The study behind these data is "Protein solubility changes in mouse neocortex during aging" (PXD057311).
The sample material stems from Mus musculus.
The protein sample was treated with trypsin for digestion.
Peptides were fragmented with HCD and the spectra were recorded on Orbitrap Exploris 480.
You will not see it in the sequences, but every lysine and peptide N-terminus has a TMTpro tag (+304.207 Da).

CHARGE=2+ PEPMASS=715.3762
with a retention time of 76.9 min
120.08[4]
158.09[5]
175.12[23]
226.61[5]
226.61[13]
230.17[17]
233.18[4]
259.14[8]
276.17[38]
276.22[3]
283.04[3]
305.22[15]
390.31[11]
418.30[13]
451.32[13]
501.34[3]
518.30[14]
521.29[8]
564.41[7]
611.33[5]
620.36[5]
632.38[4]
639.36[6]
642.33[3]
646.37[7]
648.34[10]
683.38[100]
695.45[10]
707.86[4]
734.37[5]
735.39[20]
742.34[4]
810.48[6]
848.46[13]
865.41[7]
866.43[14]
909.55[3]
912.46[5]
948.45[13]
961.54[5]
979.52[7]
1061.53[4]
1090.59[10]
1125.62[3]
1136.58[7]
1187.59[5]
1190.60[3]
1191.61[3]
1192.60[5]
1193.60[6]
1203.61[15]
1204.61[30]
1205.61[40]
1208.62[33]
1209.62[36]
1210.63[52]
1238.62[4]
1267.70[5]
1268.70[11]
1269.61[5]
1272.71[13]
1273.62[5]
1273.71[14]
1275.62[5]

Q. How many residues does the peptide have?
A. A total of 9 residues.

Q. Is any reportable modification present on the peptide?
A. Yes, record oxidation on M2.

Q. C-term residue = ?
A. Arginine, written R.

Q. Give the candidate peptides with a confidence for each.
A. LM(+15.99)MSELETR [95%]; alternatively LMM(+15.99)SELETR [5%]

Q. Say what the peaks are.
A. y1-NH3 (158.09); y1 (175.12); y2-NH3 (259.14); y2 (276.17); tag ion (305.22); a1 (390.31); b1 (418.30); b2-CH4SO (501.34); y4 (518.30); b3-CH4SO (632.38); precursor-CH4SO++ (683.38); y6 (734.37); b5-CH4SO (848.46); y7 (865.41); b5 (912.46); y8-CH4SO (948.45); b6-CH4SO (961.54); b7-CH4SO (1090.59); b7-H2O (1136.58)
Apparently also in the isolation window: SEVDMLK (2+), giving y1 (451.32); b2 (521.29); y2 (564.41); b3 (620.36); y3 (695.45); b4 (735.39); y4 (810.48); b5 (866.43); y5 (909.55); b6 (979.52)